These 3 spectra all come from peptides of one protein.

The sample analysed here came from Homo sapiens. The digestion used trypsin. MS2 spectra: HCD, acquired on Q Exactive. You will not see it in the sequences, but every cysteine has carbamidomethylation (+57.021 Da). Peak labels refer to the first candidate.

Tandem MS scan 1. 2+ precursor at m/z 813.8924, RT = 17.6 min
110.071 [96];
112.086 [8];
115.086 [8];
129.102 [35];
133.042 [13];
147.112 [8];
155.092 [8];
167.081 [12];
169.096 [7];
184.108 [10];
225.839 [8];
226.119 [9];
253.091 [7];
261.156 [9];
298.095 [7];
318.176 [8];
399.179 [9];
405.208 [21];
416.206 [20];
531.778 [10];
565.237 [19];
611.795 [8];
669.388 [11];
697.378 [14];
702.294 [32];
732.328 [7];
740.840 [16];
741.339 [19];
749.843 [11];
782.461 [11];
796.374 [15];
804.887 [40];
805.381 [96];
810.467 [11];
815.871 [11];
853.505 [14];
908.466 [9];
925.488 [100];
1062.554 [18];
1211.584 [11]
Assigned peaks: [(110.071, "Imm-H"), (112.086, "Imm-R-NH3"), (129.102, "y1-H2O"), (133.042, "Imm-C(cam)"), (147.112, "y1"), (169.096, "int PA"), (253.091, "int DH"), (261.156, "y2"), (298.095, "int HC"), (318.176, "y3"), (399.179, "b3-NH3"), (405.208, "y4"), (416.206, "b3"), (531.778, "b9²⁺"), (565.237, "y5"), (611.795, "b10²⁺"), (669.388, "a6"), (697.378, "b6"), (702.294, "y6"), (732.328, "b13-NH3²⁺"), (740.840, "b13²⁺"), (741.339, "b13²⁺ iso1"), (804.887, "precursor-H2O²⁺"), (805.381, "precursor-NH3²⁺"), (810.467, "b7"), (908.466, "b8-NH3"), (925.488, "b8"), (1062.554, "b9"), (1211.584, "y11")]
Proposed peptides:
- QMRPAILDHCSGNK | very high, 99%

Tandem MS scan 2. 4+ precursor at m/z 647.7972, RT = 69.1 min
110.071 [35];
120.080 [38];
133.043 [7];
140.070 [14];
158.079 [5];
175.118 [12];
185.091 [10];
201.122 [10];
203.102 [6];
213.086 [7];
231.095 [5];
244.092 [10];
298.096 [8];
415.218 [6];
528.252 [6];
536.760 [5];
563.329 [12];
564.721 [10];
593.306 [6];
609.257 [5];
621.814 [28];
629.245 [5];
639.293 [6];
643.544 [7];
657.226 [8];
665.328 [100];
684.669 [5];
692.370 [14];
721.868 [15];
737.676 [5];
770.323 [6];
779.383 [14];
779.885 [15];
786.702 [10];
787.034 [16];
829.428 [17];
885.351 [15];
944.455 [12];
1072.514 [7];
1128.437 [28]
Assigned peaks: [(110.071, "Imm-H"), (120.080, "Imm-F"), (133.043, "Imm-C(cam)"), (175.118, "y1"), (201.122, "int IS"), (203.102, "a2"), (213.086, "b2-H2O"), (231.095, "b2"), (244.092, "int DQ"), (298.096, "int CH"), (415.218, "y6²⁺"), (528.252, "y8-NH3²⁺"), (536.760, "y8²⁺"), (563.329, "y4"), (564.721, "b9-H2O²⁺"), (593.306, "y9²⁺"), (621.814, "y10²⁺"), (643.544, "precursor-NH3⁴⁺"), (665.328, "y11²⁺"), (692.370, "y5"), (721.868, "y12²⁺"), (737.676, "y18³⁺"), (770.323, "b6-H2O"), (779.383, "y13²⁺"), (779.885, "y13²⁺ iso1"), (786.702, "y19³⁺"), (787.034, "y19³⁺ iso1"), (829.428, "y6"), (885.351, "b7-H2O"), (944.455, "y7"), (1072.514, "y8"), (1128.437, "b9-H2O")]
Proposed peptides:
- ETFCHLDQDISGLQDHEFQIR | very high, 99%

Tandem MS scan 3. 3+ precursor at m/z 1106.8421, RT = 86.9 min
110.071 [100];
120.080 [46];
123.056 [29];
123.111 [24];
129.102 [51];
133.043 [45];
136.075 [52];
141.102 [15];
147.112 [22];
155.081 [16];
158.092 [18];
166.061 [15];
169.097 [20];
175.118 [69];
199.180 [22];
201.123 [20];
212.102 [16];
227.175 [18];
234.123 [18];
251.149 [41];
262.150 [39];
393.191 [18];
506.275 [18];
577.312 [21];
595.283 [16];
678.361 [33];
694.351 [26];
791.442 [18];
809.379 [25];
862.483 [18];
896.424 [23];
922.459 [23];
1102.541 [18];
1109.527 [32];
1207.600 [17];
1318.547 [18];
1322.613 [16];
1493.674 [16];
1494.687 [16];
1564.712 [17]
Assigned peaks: [(110.071, "Imm-H"), (158.092, "y1-NH3"), (175.118, "y1"), (251.149, "b2"), (262.150, "y2"), (393.191, "y3"), (506.275, "y4"), (577.312, "y5"), (595.283, "b5"), (678.361, "y6"), (694.351, "b6"), (791.442, "y7"), (809.379, "b7"), (862.483, "y8"), (922.459, "b8"), (1102.541, "y10-H2O"), (1207.600, "y11"), (1493.674, "y14"), (1494.687, "b15"), (1564.712, "y15")]
Proposed peptides:
- LHSQEVDLGSAQGDGLM[Oxidation]AGNDSEEALTALMSR | very high, 99%

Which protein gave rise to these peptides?
Actin-related protein 8 (ACTR8, Q9H981).

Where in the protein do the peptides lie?
QMRPAILDHCSGNK (142-155), ETFCHLDQDISGLQDHEFQIR (348-368), LHSQEVDLGSAQGDGLMAGNDSEEALTALMSR (466-497).

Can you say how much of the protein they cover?
The covered part amounts to 67 of 624 residues (11%).